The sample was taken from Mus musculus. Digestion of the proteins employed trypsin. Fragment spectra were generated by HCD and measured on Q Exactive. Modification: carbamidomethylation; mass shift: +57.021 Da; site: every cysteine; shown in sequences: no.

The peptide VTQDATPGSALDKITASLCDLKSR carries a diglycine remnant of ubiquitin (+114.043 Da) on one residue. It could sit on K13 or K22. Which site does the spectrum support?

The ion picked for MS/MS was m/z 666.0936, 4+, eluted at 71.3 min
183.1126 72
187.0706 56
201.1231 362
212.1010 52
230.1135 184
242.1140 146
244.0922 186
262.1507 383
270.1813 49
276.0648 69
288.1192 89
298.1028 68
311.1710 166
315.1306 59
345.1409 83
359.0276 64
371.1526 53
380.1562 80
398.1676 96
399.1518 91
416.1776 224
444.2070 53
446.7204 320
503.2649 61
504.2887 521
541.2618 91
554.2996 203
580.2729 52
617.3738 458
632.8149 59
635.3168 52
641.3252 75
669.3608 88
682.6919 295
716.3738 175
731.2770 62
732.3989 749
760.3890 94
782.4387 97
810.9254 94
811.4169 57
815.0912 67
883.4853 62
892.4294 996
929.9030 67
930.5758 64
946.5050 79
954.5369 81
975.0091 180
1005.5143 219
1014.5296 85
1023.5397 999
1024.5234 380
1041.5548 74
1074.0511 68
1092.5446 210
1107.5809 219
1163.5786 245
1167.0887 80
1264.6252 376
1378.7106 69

Ion evidence (y3 at 504.2887, y5 at 732.3989 and y6 at 892.4294) fits K22, not K13. The site is K22, and the peptide is written VTQDATPGSALDKITASLCDLK[GG]SR.

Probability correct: 99%
Explained peaks: 183.1126 b2-H2O | 187.0706 internal DA | 201.1231 b2 | 212.1010 internal TQ-H2O | 230.1135 internal TQ | 242.1140 internal PGS | 244.0922 internal QD | 262.1507 y2 | 276.0648 internal CD | 288.1192 internal DAT | 311.1710 b3-H2O | 315.1306 internal QDA | 345.1409 internal TQD | 416.1776 internal TQDA | 444.2070 b4 | 446.7204 y6^2+ | 503.2649 y7^2+ | 504.2887 y3 | 541.2618 internal PGSALD | 617.3738 y4 | 632.8149 y10^2+ | 641.3252 y23^4+ | 682.6919 y18^3+ | 716.3738 y19^3+ | 732.3989 y5 | 810.9254 y13^2+ | 892.4294 y6 | 946.5050 y16^2+ | 975.0091 y17^2+ | 1005.5143 y7 | 1014.5296 y18-H2O^2+ | 1023.5397 y18^2+ | 1074.0511 y19^2+ | 1092.5446 y8 | 1163.5786 y9 | 1167.0887 y21^2+ | 1264.6252 y10